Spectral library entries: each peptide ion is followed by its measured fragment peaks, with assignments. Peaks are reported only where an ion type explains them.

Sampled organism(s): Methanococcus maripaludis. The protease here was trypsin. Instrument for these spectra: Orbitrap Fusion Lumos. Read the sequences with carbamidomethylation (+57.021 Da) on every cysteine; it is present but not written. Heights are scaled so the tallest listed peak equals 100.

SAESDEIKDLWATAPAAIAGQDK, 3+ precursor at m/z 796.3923
129.101 : 5 (y1-H2O), 130.085 : 5 (y1-NH3), 131.081 : 9 (a2), 141.103 : 3 (int. AP-CO), 147.112 : 5 (y1), 159.076 : 13 (b2)
159.091 : 31 (Imm-W), 169.096 : 7 (int. AP), 187.086 : 4 (y3-NH3²⁺), 201.087 : 5 (int. AE), 240.133 : 7 (int. APA), 244.128 : 5 (y2-H2O)
262.139 : 7 (y2), 288.119 : 6 (b3), 332.106 : 5 (int. ESD), 353.218 : 8 (int. PAAI), 435.737 : 30 (y9²⁺), 447.220 : 14 (y4)
518.256 : 19 (y5), 619.223 : 4 (b6), 631.334 : 9 (y6), 637.795 : 8 (b11²⁺), 702.373 : 19 (y7), 773.412 : 18 (y8)
870.465 : 100 (y9), 941.504 : 13 (y10), 975.422 : 8 (b9), 1025.515 : 8 (y11-NH3), 1042.545 : 15 (y11), 1088.508 : 19 (b10)
1113.589 : 5 (y12), 1114.582 : 6 (y12 M+1), 1274.572 : 7 (b11), 1517.730 : 5 (b14)
How sure: confident, 99%